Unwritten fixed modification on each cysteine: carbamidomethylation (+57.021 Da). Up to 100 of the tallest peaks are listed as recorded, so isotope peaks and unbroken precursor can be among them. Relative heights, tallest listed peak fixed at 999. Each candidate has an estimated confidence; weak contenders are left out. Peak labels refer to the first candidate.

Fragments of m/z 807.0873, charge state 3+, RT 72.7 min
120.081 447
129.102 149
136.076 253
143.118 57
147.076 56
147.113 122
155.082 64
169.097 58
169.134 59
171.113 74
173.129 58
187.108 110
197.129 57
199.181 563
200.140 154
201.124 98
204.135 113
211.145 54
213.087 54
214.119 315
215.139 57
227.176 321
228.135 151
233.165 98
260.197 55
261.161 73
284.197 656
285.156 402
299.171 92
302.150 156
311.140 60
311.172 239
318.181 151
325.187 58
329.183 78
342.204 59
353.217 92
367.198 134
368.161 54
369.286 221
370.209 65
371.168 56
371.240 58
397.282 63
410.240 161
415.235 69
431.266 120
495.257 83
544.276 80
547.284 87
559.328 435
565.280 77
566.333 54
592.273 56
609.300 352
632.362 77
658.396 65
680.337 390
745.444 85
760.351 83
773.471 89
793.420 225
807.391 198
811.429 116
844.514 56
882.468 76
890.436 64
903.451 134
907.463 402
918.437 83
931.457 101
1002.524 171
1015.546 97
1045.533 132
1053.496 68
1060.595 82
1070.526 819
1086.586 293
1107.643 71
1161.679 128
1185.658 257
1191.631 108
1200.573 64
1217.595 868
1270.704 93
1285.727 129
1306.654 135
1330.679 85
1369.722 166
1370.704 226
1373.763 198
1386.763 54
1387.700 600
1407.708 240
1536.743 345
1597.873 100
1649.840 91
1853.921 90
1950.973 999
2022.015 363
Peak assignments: 147.113 y1 +K; 260.197 y2 +I; 632.362 y5 +KDE; 745.444 y6 +L; 844.514 y7 +V; 1060.595 y9 +TD; 1191.631 y10 +M; 1306.654 y11 +D; 1407.708 y12 +T; 1536.743 y13 +E; 1649.840 y14 +I; 1853.921 y16 +GF; 1950.973 y17 +P; 2022.015 y18 +A; 214.119 b2 +VN; 285.156 b3 +A; 566.333 b6 +IAP; 129.102 y1-18; 890.436 y15-17^2; 299.171 int(NAI); 302.150 int(PGF); 318.181 int(GFI); 353.217 int(AIAP); 370.209 int(NAIA); 415.235 int(PGFI); 544.276 int(PGFIE); 120.081 Imm-F
Top hit: VNAIAPGFIETDMTDVLKDEIK
Posterior probability: 99%
Modified residues: none | Calculated mass: 2418.2352 Da | Matched intensity: 29% | Bonds covered: 16 of 21 | Precursor neutral mass: 2418.240 Da

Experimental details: Protease: trypsin. The spectra were recorded on Orbitrap Exploris 480.